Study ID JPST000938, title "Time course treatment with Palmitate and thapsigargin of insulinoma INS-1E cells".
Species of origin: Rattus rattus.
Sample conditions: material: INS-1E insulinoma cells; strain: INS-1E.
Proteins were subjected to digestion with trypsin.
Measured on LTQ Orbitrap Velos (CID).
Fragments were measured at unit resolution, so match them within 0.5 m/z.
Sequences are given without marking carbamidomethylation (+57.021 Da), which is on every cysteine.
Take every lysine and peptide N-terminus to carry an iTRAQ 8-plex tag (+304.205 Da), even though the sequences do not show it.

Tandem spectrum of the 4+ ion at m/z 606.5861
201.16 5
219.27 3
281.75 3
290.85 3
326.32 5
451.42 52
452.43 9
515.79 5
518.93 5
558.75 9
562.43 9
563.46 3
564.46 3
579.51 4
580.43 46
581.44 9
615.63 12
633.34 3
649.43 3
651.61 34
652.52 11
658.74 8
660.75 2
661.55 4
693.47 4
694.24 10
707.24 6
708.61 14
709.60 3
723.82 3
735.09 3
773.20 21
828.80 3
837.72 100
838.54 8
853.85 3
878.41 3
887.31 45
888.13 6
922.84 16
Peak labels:
  451.42 y1
  580.43 y2
  290.85 y2 2+
  651.61 y3
  326.32 y3 2+
  694.24 b3
  708.61 b9 2+
  773.20 b10 2+
  837.72 b11 2+
  887.31 b12 2+
  922.84 b13 2+
  562.43 y2-H2O
  452.43 y1 iso1
  581.44 y2 iso1
  652.52 y3 iso1
Top candidate: ELFITHEQLEEVAEK
Estimated confidence: confident
Alternatives: none found
PTMs: only the fixed ones
Theoretical neutral mass: 2422.3205 Da
Precursor mass error: -2.2 ppm
Share of listed intensity explained: 78%
Bonds covered: 7 of 14
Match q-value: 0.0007
Measured neutral mass: 2422.315 Da
Residues the ladder does not order: E1-F3, I4-L9